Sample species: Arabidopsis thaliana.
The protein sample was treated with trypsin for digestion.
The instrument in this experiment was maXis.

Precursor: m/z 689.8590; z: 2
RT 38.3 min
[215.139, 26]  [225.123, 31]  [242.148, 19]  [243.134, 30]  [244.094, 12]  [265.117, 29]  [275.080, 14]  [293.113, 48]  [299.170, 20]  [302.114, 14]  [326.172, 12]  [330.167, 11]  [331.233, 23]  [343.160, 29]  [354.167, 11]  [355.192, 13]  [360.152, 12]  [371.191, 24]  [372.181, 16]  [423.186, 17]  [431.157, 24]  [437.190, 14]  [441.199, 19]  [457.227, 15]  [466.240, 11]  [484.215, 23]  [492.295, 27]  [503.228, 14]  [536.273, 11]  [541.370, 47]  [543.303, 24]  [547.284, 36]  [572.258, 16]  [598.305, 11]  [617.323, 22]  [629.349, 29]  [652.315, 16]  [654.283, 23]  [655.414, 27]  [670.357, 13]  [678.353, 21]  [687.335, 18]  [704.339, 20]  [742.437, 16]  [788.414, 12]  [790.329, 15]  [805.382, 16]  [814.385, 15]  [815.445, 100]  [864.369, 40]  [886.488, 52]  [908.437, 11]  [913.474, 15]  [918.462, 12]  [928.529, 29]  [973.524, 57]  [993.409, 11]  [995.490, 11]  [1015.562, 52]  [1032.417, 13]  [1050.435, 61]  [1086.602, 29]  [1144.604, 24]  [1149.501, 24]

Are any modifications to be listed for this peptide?
No, nothing to report.

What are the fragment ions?
265.117 -> a2, 293.113 -> b2, 492.295 -> y4, 629.349 -> y5, 742.437 -> y6, 886.488 -> y8, 973.524 -> y9, 1086.602 -> y10

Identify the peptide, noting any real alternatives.
YELSGSLHGLFR
Estimated confidence: very strong
Other contenders: n/a
Apparently also in the isolation window: LQEIWDEVGESDDERDK, charge 3, m/z 688.31; its peaks: 242.148 -> b2, 371.191 -> b3, 547.284 -> y4, 670.357 -> b5, 864.369 -> y7, 993.409 -> y8, 1050.435 -> y9, 1149.501 -> y10